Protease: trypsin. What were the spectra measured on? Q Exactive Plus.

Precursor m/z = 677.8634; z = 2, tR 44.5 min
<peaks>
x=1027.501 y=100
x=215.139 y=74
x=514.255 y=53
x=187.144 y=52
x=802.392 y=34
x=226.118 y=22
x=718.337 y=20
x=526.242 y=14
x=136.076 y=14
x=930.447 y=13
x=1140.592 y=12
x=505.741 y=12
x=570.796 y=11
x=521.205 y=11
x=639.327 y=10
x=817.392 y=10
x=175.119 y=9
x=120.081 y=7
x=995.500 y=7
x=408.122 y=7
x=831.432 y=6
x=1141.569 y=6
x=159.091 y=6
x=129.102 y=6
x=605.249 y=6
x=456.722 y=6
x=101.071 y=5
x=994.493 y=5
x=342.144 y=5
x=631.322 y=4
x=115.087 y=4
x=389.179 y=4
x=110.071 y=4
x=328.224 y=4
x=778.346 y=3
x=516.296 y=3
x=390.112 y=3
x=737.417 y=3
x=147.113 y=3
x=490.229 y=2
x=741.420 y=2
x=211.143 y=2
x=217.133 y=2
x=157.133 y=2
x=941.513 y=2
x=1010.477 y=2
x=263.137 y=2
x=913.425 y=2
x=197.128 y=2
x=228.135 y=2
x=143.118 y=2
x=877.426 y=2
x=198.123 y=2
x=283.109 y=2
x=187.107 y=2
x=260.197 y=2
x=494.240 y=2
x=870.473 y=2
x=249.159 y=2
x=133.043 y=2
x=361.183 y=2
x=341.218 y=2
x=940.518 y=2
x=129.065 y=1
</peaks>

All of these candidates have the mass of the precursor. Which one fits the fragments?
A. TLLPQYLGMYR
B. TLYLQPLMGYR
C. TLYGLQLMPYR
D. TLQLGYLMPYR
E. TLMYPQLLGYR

A, peptide TLLPQYLGMYR.

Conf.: 0.99
Assignments:
m/z 101.071: Imm-Q
m/z 136.076: Imm-Y
m/z 175.119: y1
m/z 187.144: a2
m/z 197.128: b2-H2O
m/z 198.123: internal PQ-CO
m/z 211.143: internal LP
m/z 215.139: b2
m/z 226.118: internal PQ
m/z 328.224: b3
m/z 389.179: internal PQY
m/z 505.741: y8-NH3²⁺
m/z 514.255: y8²⁺
m/z 526.242: y4
m/z 570.796: y9²⁺
m/z 639.327: y5
m/z 802.392: y6
m/z 913.425: y7-NH3
m/z 930.447: y7
m/z 1010.477: y8-NH3
m/z 1027.501: y8
m/z 1140.592: y9